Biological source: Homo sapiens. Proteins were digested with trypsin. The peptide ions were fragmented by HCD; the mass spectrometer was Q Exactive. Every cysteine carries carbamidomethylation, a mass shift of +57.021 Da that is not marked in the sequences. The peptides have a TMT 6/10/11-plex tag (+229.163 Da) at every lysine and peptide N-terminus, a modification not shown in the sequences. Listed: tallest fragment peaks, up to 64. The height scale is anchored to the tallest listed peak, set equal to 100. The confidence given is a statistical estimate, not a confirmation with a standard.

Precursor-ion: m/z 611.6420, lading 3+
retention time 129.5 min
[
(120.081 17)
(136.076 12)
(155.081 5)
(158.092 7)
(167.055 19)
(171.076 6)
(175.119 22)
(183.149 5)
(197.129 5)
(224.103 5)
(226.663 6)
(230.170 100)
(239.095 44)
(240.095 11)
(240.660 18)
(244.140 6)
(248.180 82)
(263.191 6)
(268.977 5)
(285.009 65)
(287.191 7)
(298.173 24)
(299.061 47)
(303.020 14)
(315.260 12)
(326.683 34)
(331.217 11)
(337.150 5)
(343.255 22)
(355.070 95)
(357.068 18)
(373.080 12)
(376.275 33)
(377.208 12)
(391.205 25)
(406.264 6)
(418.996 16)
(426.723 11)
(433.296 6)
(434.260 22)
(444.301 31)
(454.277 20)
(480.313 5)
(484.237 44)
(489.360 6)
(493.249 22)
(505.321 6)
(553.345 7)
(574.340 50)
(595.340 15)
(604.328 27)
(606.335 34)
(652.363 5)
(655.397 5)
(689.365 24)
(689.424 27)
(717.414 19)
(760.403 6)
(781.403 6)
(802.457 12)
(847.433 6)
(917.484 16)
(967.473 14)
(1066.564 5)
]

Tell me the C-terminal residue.
R = arginine.

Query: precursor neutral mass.
It is 1831.904 Da, since (m/z − 1.00728) × 3 gives that value.

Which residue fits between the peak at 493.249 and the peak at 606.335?
Between the peaks lies a gap of 113.086, matching leucine or isoleucine (L/I), for which the residue mass is 113.084.

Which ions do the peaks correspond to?
175.119: y1; 493.249: y4; 606.335: y5; 343.255: b1; 480.313: b2; 240.660: b2^2; 595.340: b3; 298.173: b3^2; 652.363: b4; 326.683: b4^2; 781.403: b5; 391.205: b5^2; 426.723: b6^2; 967.473: b7; 484.237: b7^2; 158.092: y1-NH3; 802.457: y7-CH4SO; 917.484: y8-CH4SO; 315.260: a1; 120.081: immonium F; 230.170: cleaved tag

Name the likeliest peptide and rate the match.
{"IHDGEADIM[+15.9949]INFGR": "high, 99%"}

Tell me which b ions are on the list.
b1, b2, b3, b4, b5, b6 and b7.

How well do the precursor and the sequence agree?
The error is -2.6 ppm relative to the theoretical m/z of 611.6436.